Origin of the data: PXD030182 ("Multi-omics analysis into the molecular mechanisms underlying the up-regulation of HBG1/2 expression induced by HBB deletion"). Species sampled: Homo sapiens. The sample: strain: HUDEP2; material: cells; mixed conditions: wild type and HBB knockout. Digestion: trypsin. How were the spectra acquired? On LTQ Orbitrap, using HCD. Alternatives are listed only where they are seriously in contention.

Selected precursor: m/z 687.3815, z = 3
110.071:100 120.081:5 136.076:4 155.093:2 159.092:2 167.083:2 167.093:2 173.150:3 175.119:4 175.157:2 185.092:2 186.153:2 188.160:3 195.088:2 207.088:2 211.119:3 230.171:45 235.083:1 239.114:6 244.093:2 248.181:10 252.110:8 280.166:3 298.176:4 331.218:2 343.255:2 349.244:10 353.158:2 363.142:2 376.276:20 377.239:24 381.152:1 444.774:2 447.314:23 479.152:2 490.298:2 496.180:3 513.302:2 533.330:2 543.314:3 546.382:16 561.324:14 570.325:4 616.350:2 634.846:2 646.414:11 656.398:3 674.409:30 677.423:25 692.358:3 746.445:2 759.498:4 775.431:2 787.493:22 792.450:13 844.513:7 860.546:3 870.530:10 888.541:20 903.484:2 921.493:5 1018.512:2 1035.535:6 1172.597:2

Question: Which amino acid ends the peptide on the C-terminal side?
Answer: K = lysine.

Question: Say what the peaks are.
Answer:
110.07,Imm-H
120.08,Imm-F
167.08,int PS-H2O
185.09,int PS
211.12,int TH-CO
230.17,whole tag
239.11,int TH
244.09,int NE
252.11,int HN
280.17,int PSL-H2O
298.18,int PSL
349.24,a1
353.16,int THN
363.14,int HNE-H2O
376.28,y1
377.24,b1
381.15,int HNE
447.31,y2
496.18,int HNEN[Deamidated]
513.30,b7^2
533.33,a3
543.31,b3-H2O
546.38,y3
561.32,b3
570.33,b8^2
634.85,b9^2
646.41,a4
656.40,b4-H2O
674.41,b4
677.42,y4
692.36,b10^2
759.50,a5
775.43,y5-NH3
787.49,b5
792.45,y5
860.55,a6
870.53,b6-H2O
888.54,b6
903.48,y6-H2O
921.49,y6
1018.51,y7-NH3
1035.54,y7
1172.60,y8

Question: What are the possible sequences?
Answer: [TMT6plex]-FPSLLTHNEN[Deamidated]MVAK[TMT6plex] (very high)

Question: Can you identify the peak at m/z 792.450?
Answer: What appears at m/z 792.450 is y5, namely the last 5 residues (NMVAK), charge 1+.

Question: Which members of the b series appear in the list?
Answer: b1, b3, b4, b5, b6, b7, b8, b9 and b10.

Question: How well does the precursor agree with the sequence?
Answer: Computed m/z 687.3799, giving +2.4 ppm error.

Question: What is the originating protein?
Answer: Large ribosomal subunit protein uL1 (RPL10A, P62906), residues 134 to 147.